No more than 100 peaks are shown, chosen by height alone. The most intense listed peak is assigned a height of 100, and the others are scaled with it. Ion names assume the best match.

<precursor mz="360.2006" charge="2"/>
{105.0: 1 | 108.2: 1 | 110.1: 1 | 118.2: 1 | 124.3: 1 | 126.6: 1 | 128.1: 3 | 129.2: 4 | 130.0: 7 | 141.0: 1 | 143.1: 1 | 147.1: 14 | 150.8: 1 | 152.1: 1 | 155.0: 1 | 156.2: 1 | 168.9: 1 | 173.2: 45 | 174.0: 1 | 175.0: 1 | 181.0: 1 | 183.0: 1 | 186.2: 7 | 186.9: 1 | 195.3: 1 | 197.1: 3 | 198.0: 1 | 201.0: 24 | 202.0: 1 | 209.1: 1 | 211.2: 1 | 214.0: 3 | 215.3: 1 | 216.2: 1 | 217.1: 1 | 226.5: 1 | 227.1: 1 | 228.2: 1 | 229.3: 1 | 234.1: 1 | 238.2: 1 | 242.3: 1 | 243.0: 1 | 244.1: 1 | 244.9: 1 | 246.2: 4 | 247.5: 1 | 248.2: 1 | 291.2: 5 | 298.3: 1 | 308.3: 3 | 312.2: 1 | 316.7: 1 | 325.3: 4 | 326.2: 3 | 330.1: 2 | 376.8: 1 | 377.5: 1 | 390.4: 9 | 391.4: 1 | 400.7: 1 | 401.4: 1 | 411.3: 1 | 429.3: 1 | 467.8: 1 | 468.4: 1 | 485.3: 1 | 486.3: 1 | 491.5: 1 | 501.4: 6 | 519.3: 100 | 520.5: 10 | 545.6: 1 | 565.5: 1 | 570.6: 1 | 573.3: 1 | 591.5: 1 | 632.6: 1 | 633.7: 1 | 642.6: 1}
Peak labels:
  147.1 y1 +K
  291.2 y3 +GS
  390.4 y4 +V
  519.3 y5 +E
  201.0 b2 +SI
  129.2 y1-H2O
  130.0 y1-NH3
  501.4 y5-H2O
  173.2 a2
  391.4 y4 isotope
  520.5 y5 isotope
Suggested sequence: SIEVGSK (99%)
Mods: none | Monoisotopic mass: 718.3861 Da | Precursor error: +0.7 ppm | Intensity explained: 81% | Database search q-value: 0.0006 | Organism: Bacillus subtilis | Precursor neutral mass: 718.387 Da

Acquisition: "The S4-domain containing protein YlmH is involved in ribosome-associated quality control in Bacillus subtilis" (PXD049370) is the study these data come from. Origin (species): Bacillus subtilis subsp. subtilis str. 168. FLAG-tagged protein pulled down with anti-FLAG M2 beads from LB-grown cells, SDS-PAGE, in-gel trypsin digestion, C18 cleanup; Easy-nLC 1200, 50 cm C18 column, 60 min gradient, Q Exactive Plus, HCD, label-free. Sample details: strain: 168; material: cells; medium: LB; extract: anti-FLAG affinity pull-down, in-gel tryptic digest. The proteins underwent trypsin digestion. The experiment used Q Exactive Plus as its mass spectrometer. Fragment m/z values are accurate only to about 0.5.